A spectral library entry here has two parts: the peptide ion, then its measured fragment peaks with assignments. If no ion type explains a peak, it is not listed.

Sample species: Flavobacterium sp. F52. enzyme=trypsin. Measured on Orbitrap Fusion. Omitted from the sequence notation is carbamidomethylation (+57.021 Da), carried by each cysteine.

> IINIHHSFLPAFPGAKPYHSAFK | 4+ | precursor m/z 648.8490
199.18; 50 a2 | 341.22; 115 b3 | 354.21; 51 internal PGAK | 365.19; 141 internal NIH | 365.22; 94 y3 | 452.25; 85 y4 |
481.77; 126 b8++ | 485.25; 49 internal HSFL | 489.26; 113 y8++ | 502.25; 76 internal NIHH | 538.30; 146 b9++ | 553.29; 68 y10++ |
571.29; 87 y5-H2O | 589.31; 205 y5 | 591.37; 76 b5 | 601.82; 702 y11++ | 675.35; 236 y12++ | 703.32; 67 internal PYHSAF |
759.40; 250 y14++ | 759.90; 289 y14++ isotope | 827.10; 63 y22+++ | 831.41; 71 y7-H2O | 849.43; 1000 y7 | 962.51; 100 b8 |
977.51; 70 y8 | 994.03; 48 b18-NH3++ | 1001.51; 77 y18++ | 1105.58; 52 y10 | 1202.63; 51 y11 | 1203.64; 60 y11 isotope
Posterior probability: 0.99

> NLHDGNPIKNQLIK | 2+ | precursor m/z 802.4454
365.19; 211 b3 | 366.17; 164 internal LHD | 373.28; 99 y3 | 480.22; 204 b4 | 501.34; 80 y4 | 534.33; 59 y9++ |
537.24; 92 b5 | 616.31; 414 b11++ | 651.28; 783 b6 | 664.34; 63 b12-NH3++ | 672.85; 473 b12++ | 679.87; 67 y12-H2O++ |
680.38; 139 y12-NH3++ | 688.88; 903 y12++ | 689.38; 1000 y12++ isotope | 694.42; 55 internal PIKNQL | 729.39; 290 b13++ | 743.48; 131 y6 |
793.45; 341 prec-H2O++ | 793.94; 994 prec-NH3++ | 861.42; 148 b8 | 862.42; 155 b8 isotope | 953.61; 287 y8 | 1124.67; 75 y10 |
1239.71; 115 y11
Posterior probability: 0.99